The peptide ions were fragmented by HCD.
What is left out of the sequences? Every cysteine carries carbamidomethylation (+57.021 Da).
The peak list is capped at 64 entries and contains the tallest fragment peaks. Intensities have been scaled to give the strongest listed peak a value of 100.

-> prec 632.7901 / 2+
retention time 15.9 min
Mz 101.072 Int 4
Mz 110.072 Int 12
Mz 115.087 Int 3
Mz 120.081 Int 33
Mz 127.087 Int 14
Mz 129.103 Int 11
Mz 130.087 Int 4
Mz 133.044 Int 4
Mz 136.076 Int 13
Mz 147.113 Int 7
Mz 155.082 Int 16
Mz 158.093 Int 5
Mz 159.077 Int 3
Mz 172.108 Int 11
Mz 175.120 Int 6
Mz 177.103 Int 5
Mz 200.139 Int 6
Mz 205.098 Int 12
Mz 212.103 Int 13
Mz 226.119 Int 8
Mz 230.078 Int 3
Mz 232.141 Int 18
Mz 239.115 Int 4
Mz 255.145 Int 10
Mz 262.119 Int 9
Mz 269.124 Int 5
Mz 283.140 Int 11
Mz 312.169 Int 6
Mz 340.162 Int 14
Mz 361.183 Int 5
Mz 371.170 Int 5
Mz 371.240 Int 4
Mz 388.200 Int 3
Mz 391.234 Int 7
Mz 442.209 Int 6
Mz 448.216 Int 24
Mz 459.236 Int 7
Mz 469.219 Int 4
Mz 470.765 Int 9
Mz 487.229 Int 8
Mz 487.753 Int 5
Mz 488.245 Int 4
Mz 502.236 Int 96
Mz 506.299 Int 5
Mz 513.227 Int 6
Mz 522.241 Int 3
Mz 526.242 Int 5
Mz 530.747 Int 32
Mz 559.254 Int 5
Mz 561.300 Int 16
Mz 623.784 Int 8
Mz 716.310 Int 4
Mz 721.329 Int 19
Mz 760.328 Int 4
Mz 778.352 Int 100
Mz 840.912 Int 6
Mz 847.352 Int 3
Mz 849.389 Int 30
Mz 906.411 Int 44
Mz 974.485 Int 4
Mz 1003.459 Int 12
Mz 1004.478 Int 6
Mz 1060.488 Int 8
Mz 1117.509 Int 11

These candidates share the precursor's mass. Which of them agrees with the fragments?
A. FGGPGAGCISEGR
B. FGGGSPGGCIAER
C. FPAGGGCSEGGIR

A fits best. The counts of b and y ions that match are 18 for A, 9 for B and 5 for C.

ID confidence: 99%
Fragment annotation:
120.08	immonium F
127.09	int(GP-28)
133.04	immonium C(cam)
155.08	int(GP)
158.09	y1-17
175.12	y1
177.10	a2
205.10	b2
212.10	int(GGP)
226.12	int(PGA)
232.14	y2
262.12	b3
269.12	int(GGPG)
283.14	int(GPGA)
361.18	y3
448.22	y4
459.24	a6
469.22	b6-18
487.23	b6
502.24	y10^2+
526.24	b7-18
530.75	y11^2+
559.25	y12^2+
561.30	y5
623.78	p-18^2+
721.33	y6
778.35	y7
849.39	y8
906.41	y9
1003.46	y10
1060.49	y11
1117.51	y12